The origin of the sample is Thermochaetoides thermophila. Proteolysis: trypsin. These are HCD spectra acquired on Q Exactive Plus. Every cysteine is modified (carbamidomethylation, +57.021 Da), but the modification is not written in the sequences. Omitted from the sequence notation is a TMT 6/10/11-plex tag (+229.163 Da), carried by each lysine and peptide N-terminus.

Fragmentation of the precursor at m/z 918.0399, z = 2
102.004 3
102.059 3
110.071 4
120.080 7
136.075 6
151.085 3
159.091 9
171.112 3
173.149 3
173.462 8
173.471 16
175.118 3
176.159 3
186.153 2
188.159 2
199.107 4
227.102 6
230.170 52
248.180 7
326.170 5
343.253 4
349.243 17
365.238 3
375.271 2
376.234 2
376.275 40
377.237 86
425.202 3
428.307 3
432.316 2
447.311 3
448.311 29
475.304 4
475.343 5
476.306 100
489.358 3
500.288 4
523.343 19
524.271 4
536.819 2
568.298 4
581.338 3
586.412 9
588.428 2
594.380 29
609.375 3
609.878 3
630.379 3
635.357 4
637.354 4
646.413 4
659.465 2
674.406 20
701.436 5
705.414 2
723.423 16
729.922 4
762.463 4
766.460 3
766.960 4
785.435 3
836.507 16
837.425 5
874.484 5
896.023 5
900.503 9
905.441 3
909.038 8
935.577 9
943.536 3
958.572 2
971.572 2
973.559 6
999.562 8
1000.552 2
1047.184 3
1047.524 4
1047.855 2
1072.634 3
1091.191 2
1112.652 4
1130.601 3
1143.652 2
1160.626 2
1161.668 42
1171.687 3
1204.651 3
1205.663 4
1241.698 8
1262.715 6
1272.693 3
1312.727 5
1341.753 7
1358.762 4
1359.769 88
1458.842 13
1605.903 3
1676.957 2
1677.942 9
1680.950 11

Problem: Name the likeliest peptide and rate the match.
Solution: FVPTPEVLEAFK - 0.99

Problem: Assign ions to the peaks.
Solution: 120.080 (Imm-F); 171.112 (internal PT-CO); 199.107 (internal PT); 227.102 (internal PE); 230.170 (cleaved tag); 326.170 (internal PEV); 349.243 (a1); 376.275 (y1); 377.237 (b1); 425.202 (internal PTPE); 448.311 (a2); 476.306 (b2); 523.343 (y2); 524.271 (internal PTPEV); 568.298 (internal PEVLE); 581.338 (y8++); 594.380 (y3); 637.354 (internal PTPEVL); 646.413 (a4); 674.406 (b4); 705.414 (y4-H2O); 723.423 (y4); 729.922 (y11++); 836.507 (y5); 900.503 (b6); 909.038 (prec-H2O++); 935.577 (y6); 971.572 (a7); 999.562 (b7); 1112.652 (b8); 1143.652 (y8-H2O); 1161.668 (y8); 1241.698 (b9); 1262.715 (y9); 1312.727 (b10); 1341.753 (y10-H2O); 1359.769 (y10); 1458.842 (y11)

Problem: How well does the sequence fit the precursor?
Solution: Compared with the calculated m/z (918.0396), the error amounts to +0.3 ppm.

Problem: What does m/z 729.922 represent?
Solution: The m/z 729.922 peak is y11++, meaning the last 11 residues (VPTPEVLEAFK), charge 2+.

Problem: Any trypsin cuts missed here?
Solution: Missed cleavages: none.